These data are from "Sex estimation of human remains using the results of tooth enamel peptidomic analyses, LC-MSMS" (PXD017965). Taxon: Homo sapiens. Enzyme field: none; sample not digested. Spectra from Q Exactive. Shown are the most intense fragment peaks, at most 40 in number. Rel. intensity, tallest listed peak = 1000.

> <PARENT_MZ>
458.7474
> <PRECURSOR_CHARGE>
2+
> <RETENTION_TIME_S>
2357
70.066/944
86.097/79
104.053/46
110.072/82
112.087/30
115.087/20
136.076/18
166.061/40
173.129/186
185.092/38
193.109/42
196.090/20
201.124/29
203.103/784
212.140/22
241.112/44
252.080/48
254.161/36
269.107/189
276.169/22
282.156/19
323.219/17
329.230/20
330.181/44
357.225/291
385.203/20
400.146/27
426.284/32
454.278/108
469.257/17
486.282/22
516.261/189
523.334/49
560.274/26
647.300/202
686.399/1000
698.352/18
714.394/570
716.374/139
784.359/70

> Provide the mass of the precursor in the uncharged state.
Subtract 1.00728 from the m/z and multiply the result by 2: 915.480 Da.

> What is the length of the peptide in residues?
Length: 8 residues.

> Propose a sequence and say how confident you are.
{"SIRPPYPS": "98%"}

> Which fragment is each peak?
{"a(6)": 686.40, "imm. P": 70.07, "y(2)": 203.10, "b(6)": 714.39, "b(3)": 357.23, "a(2)": 173.13, "y(6)": 716.37, "b(4)": 454.28, "imm. L/I": 86.10, "y(2)-H2O": 185.09, "int RP": 254.16, "a(4)": 426.28, "imm. R-NH3": 112.09, "b(2)": 201.12, "y(5)": 560.27, "b(5)++": 276.17, "a(3)": 329.23, "imm. Y": 136.08}

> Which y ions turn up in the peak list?
y2, y5 and y6.

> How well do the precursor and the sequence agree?
The expected m/z is 458.7480, making the error -1.3 ppm.